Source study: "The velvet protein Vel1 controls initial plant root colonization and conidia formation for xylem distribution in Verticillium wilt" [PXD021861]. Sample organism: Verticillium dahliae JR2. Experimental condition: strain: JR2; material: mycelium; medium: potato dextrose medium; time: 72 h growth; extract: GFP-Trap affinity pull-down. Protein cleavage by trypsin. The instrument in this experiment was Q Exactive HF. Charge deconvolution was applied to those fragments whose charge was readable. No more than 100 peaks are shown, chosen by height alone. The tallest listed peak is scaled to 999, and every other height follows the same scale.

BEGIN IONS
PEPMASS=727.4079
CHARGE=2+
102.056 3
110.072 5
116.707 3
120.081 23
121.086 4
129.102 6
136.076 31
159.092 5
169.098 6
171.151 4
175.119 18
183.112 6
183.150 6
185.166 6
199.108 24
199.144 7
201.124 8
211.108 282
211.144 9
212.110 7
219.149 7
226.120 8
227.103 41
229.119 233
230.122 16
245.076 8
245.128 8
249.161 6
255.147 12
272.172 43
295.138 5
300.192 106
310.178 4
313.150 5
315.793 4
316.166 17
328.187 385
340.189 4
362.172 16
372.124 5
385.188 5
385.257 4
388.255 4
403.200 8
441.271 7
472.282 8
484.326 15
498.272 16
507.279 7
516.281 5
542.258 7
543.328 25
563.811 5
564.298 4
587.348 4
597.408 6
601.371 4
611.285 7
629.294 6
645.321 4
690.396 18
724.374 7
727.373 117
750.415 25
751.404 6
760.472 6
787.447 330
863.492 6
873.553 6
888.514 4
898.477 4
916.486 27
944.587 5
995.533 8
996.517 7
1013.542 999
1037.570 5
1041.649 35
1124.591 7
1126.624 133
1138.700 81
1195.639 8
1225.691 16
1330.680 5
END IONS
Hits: {"(ac)-SVVLPEPFASIPR": "very strong, 99%"}
Modifications: acetylation on the N-terminus
Monoisotopic mass: 1452.7977 Da
Intensity explained: 85%
Cleavages seen: 11 of 12
Species: Verticillium dahliae
Precursor neutral mass: 1452.801 Da
Order not shown by the fragments: S1-V2
What each peak is: a1 at 102.056, imm(F) at 120.081, imm(F) isotope at 121.086, int(VV-CO) at 171.151, y1 at 175.119, int(LP-CO) at 183.150, int(PE-CO) at 199.108, int(VV) at 199.144, a2 at 201.124, b2-H2O at 211.108, int(LP) at 211.144, b2-H2O isotope at 212.110, int(PE) at 227.103, b2 at 229.119, b2 isotope at 230.122, int(PF) at 245.128, y2-NH3 at 255.147, y2 at 272.172, a3 at 300.192, b3-H2O at 310.178, int(PFA) at 316.166, b3 at 328.187, int(LPE) at 340.189, y3 at 385.257, int(PFAS) at 403.200, b4 at 441.271, y4 at 472.282, y9-H2O^2 at 498.272, y9^2 at 507.279, int(PFASI) at 516.281, int(PEPFA) at 542.258, y5 at 543.328, y10^2 at 563.811, int(PEPFAS) at 629.294, y6 at 690.396, y7 at 787.447, y8-H2O at 898.477, y8 at 916.486, y9-H2O at 995.533, y9-NH3 at 996.517, y9 at 1013.542, y10 at 1126.624, y11 at 1225.691